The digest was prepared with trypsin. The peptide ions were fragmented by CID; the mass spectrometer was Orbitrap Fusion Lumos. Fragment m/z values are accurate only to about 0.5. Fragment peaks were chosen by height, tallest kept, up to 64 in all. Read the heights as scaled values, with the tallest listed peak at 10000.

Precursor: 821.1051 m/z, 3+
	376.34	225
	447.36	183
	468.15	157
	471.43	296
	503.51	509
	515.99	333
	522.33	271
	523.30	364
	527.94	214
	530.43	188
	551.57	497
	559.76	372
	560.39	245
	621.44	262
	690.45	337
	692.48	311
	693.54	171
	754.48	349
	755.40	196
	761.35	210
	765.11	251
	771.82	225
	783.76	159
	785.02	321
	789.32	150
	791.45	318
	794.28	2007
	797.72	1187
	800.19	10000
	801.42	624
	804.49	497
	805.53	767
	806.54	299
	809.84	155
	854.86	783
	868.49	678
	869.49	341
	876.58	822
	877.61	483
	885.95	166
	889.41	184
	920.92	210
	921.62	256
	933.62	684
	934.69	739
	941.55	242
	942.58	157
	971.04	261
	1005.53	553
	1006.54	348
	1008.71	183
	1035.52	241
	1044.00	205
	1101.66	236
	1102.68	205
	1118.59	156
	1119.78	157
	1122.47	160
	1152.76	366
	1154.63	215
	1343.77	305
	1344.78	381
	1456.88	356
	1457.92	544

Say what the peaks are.
376.34 -> y1, 447.36 -> y2, 754.48 -> y4, 868.49 -> y5, 1005.53 -> y6, 1118.59 -> y7, 765.11 -> y11 2+, 522.33 -> b2, 621.44 -> b3, 692.48 -> b4, 805.53 -> b5, 876.58 -> b6, 933.62 -> b7, 1101.66 -> b9, 1343.77 -> b11, 1456.88 -> b12, 797.72 -> b13 2+, 934.69 -> b15 2+, 693.54 -> b4 13C, 755.40 -> y4 13C, 806.54 -> b5 13C, 869.49 -> y5 13C, 877.61 -> b6 13C, 1006.54 -> y6 13C, 1102.68 -> b9 13C

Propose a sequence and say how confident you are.
* (+229.16)-YEVALAGPALELHNC(+57.02)M(+15.99)AK(+229.16), high, 99%

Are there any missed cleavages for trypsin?
No.

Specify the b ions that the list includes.
b2, b3, b4, b5, b6, b7, b9, b11, b12, b13 and b15.

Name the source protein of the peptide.
BRISC and BRCA1-A complex member 1 (BABAM1, Q9NWV8), residues 280 to 297.

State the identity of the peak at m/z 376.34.
It is y1 at m/z 376.34: the last residue (K), charge 1+.